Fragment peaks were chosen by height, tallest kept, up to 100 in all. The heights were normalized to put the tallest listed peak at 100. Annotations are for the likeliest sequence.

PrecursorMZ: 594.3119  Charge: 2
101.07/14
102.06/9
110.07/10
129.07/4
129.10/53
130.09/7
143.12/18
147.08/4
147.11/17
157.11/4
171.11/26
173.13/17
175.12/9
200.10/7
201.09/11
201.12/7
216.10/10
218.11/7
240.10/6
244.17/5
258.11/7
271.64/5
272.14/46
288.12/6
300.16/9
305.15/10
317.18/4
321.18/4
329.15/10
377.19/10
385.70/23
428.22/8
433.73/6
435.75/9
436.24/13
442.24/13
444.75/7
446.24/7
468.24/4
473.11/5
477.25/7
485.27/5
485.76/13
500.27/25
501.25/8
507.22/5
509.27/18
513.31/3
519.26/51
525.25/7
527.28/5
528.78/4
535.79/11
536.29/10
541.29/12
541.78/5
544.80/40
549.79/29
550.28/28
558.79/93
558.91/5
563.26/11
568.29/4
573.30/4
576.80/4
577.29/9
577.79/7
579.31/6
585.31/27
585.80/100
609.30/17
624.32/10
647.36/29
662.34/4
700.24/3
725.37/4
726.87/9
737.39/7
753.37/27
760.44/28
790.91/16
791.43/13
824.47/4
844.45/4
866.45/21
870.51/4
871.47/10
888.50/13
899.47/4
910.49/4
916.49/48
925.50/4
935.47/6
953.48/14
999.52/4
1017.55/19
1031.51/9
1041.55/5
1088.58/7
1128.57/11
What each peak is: y2 = 218.11, y3 = 305.15, y8 = 916.49, y9 = 1031.51, b2 = 272.14, b5++ = 321.18, b6++ = 385.70, b7++ = 442.24, b8++ = 485.76, b9++ = 549.79, y2-H2O = 200.10, y2-NH3 = 201.09, y3-NH3 = 288.12, y8-NH3 = 899.47, b4-NH3 = 525.25, b5-NH3 = 624.32, b6-NH3 = 753.37, b6-NH3++ = 377.19, b7-NH3 = 866.45, b7-NH3++ = 433.73, b8-NH3 = 953.48, b8-NH3++ = 477.25, parent-H2O++ = 585.31, parent-NH3++ = 585.80, immonium Q = 101.07, immonium E = 102.06
Assignment: RDNRVELSQA
Match probability: 0.99
Mods: none; Chemical formula: C47H82N18O18; Share of listed intensity explained: 35%; Cleavages seen: 7 of 9; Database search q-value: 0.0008; Source protein: DUF1659 domain-containing protein (DEACI_2072, A0A8S0XD61); Protein positions: 65-74; Measured neutral mass: 1186.609 Da; Order taken from the database: N3-V5
Probably co-isolated: VAEQLKPSGMK/2 at m/z 594.33, with y1 = 147.11, b2 = 171.11, b3 = 300.16, y5 = 519.26, y6 = 647.36, y7 = 760.44, y8 = 888.50, y9 = 1017.55, y10 = 1088.58

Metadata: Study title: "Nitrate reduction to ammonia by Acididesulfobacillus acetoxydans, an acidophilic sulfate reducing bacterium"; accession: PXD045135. The sample under study is from Acididesulfobacillus acetoxydans. Conditions of this sample: strain: DSM 29876; material: cells; medium: anoxic basal medium with glycerol and yeast extract; time: mid-exponential phase; treatment: sulfate as electron acceptor (20 mM sulfate). The protein sample was treated with trypsin for digestion. The peptide ions were fragmented by HCD; the mass spectrometer was Orbitrap Exploris 480.